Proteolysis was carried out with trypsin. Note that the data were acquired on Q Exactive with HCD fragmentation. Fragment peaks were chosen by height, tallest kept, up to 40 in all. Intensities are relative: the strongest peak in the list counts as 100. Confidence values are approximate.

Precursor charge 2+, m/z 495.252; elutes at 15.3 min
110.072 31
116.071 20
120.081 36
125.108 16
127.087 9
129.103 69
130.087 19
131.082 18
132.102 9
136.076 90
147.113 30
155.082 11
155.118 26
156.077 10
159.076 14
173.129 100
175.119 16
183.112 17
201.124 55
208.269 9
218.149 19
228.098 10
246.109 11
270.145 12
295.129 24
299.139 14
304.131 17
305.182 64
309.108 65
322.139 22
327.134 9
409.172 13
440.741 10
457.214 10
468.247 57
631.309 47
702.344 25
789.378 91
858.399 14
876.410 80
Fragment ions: 147.113 [y1 +K]; 218.149 [y2 +A]; 305.182 [y3 +S]; 468.247 [y4 +Y]; 631.309 [y5 +Y]; 702.344 [y6 +A]; 789.378 [y7 +S]; 876.410 [y8 +S]; 201.124 [b2 +LS]; 129.103 [y1-H2O]; 130.087 [y1-NH3]; 858.399 [y8-H2O]; 183.112 [b2-H2O]; 270.145 [b3-H2O]; 173.129 [a2]; 131.082 [int(SA-CO)]; 159.076 [int(SA)]; 228.098 [int(SSA-H2O)]; 246.109 [int(SSA)]; 299.139 [int(YY-CO)]; 304.131 [int(SAY-H2O)]; 322.139 [int(SAY)]; 327.134 [int(YY)]; 409.172 [int(SSAY)]; 136.076 [immonium Y]
Candidates: {"LSSAYYSAK": "very strong"}
Formula: C45H68N10O15
Monoisotopic mass: 988.4866 Da
Measured neutral mass: 988.489 Da
Peptide ends: one end was not made by the enzyme
Residues the ladder does not order: none